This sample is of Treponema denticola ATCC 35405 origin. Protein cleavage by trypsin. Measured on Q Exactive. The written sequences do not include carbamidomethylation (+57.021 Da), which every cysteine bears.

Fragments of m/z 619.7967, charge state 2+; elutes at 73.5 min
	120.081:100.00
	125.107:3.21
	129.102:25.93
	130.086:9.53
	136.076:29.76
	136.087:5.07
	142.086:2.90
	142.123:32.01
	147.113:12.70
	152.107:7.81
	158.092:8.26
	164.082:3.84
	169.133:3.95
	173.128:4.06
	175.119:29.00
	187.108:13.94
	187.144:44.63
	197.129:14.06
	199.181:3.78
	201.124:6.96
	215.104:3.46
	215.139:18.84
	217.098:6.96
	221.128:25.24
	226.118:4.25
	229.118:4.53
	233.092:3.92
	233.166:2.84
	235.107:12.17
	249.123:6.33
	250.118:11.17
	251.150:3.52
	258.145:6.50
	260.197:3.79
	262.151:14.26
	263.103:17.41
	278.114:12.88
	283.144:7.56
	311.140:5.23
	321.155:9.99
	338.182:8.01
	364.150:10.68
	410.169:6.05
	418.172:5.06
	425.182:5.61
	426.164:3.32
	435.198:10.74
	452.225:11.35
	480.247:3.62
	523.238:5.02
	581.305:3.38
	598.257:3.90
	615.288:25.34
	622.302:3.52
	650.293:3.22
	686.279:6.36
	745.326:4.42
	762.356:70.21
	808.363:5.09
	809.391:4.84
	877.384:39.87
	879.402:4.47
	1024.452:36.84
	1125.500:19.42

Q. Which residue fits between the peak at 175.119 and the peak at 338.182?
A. The difference is 163.063, which corresponds to tyrosine (Y), residue mass 163.063.

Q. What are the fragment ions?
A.
- y(1) +R, 175.12
- y(2) +Y, 338.18
- y(3) +N, 452.23
- y(4) +Y, 615.29
- y(5) +F, 762.36
- y(6) +D, 877.38
- y(7) +F, 1024.45
- y(8) +T, 1125.50
- b(2) +IT, 215.14
- y(1)-NH3, 158.09
- y(2)-NH3, 321.16
- y(3)-NH3, 435.20
- y(4)-NH3, 598.26
- y(5)-NH3, 745.33
- b(2)-H2O, 197.13
- a(2), 187.14
- internal-TF-CO, 221.13
- internal-FD-CO, 235.11
- internal-TF, 249.12
- internal-YN-CO, 250.12
- internal-FD, 263.10
- internal-YN, 278.11
- internal-FY-CO, 283.14
- internal-FY, 311.14
- internal-TFD, 364.15
- internal-FDF, 410.17
- internal-FYN, 425.18
- internal-DFY, 426.16
- immonium F, 120.08
- immonium Y, 136.08

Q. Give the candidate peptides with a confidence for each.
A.
1. ITFDFYNYR | 99%

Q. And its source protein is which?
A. Outer membrane lipoprotein carrier protein LolA (TDE_2607, Q73JG8), residues 186 to 194.

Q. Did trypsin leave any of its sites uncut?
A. There are none.

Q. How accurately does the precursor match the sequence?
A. Computed m/z 619.7957, giving +1.7 ppm error.

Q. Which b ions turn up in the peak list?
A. b2.